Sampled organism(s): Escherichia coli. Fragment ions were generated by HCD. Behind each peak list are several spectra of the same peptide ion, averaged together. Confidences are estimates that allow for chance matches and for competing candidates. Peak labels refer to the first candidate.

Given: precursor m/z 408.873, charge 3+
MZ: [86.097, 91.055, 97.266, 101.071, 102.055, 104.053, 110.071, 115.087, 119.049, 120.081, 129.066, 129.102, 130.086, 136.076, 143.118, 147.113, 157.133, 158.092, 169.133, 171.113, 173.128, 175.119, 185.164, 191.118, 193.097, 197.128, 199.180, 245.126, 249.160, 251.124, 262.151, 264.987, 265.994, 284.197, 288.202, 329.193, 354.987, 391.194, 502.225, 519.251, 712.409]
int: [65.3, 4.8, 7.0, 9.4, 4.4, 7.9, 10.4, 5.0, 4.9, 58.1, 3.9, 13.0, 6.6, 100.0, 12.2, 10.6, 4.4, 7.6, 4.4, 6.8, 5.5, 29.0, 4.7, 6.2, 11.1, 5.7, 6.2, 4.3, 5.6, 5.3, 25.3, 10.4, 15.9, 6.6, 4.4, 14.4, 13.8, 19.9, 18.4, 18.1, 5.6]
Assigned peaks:
  86.097 Imm-L/I
  101.071 Imm-Q
  102.055 Imm-E
  104.053 Imm-M
  129.066 internal-AG
  136.076 Imm-Y
  143.118 a2
  158.092 y1-NH3
  171.113 b2
  175.119 y1
  245.126 y2-NH3
  251.124 y4-H2O++
  262.151 y2
  284.197 b3
  391.194 y3
  502.225 y4-NH3
  519.251 y4
Candidates:
1. LGLMAGYQESR 99%
Mods: none
Calculated monoisotopic mass: 1223.5969 Da
Bonds covered: 6 of 10
Taxon: Escherichia coli
Residues whose order the peaks leave open: L1-G2, M4-Y7